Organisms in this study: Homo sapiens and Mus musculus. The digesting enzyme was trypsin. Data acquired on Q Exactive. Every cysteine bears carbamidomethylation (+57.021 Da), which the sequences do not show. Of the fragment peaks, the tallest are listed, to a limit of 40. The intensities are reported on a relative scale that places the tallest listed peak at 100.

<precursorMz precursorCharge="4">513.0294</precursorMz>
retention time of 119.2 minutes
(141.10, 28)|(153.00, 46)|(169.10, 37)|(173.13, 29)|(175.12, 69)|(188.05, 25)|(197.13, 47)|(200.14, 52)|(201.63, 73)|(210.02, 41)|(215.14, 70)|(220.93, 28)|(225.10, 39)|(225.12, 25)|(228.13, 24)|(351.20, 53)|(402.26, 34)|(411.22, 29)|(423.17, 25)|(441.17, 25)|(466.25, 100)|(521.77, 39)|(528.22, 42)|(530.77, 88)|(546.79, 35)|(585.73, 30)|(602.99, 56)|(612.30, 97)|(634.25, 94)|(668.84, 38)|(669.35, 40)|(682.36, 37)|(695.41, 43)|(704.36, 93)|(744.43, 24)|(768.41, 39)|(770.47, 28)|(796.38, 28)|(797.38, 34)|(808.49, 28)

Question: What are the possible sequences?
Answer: ELTGLKALYETELADARR
ID confidence: confident

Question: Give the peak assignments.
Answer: 175.12 (y1); 402.26 (y3); 201.63 (y3++); 351.20 (y6++); 466.25 (y8++); 530.77 (y9++); 612.30 (y10++); 668.84 (y11++); 704.36 (y12++); 768.41 (y13++); 602.99 (y16+++); 521.77 (y9-H2O++); 225.12 (b2-H2O); 695.41 (b7-H2O); 808.49 (b8-H2O); 215.14 (a2); 200.14 (KA internal); 669.35 (y11++ isotope)

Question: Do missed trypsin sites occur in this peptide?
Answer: Yes; the enzyme missed 2, after K6 and R17.